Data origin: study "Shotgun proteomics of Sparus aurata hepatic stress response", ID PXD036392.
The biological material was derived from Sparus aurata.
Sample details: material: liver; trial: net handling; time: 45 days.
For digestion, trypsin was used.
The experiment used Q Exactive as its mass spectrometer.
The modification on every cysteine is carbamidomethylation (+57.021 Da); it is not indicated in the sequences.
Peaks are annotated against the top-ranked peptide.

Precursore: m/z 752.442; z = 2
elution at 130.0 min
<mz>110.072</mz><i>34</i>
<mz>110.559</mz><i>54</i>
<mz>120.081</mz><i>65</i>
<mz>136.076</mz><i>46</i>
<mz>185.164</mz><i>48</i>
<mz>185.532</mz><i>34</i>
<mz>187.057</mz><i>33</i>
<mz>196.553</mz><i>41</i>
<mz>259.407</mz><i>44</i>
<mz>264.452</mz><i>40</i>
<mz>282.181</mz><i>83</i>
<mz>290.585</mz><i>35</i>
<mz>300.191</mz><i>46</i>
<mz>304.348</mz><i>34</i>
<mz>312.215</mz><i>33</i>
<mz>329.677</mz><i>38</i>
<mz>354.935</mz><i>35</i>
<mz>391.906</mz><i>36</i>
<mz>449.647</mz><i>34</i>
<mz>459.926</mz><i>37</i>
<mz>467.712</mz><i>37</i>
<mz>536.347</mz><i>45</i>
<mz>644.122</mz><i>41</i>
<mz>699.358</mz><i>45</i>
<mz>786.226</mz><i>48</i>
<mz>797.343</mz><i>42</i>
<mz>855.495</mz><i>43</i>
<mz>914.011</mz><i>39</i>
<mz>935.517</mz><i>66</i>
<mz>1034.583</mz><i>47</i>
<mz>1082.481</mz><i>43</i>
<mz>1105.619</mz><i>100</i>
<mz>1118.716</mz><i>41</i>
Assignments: 536.347 (y4), 935.517 (y8), 1034.583 (y9), 1105.619 (y10), 300.191 (b3), 282.181 (b3-H2O), 136.076 (imm Y)
Interpretation: VSLVAVDNAVYLLK
ID confidence: 0.90
Modifications: none
Calculated mass: 1502.8708 Da
Matched intensity: 29%
Backbone bonds with an ion: 5 of 13
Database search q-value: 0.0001
Protein match: Complement component c3b, tandem duplicate 1 (LOC115587157, A0A671TD78)
Residues: 602-615
Measured neutral mass: 1502.869 Da
Order not shown by the fragments: V1-L3, D7-V10, Y11-K14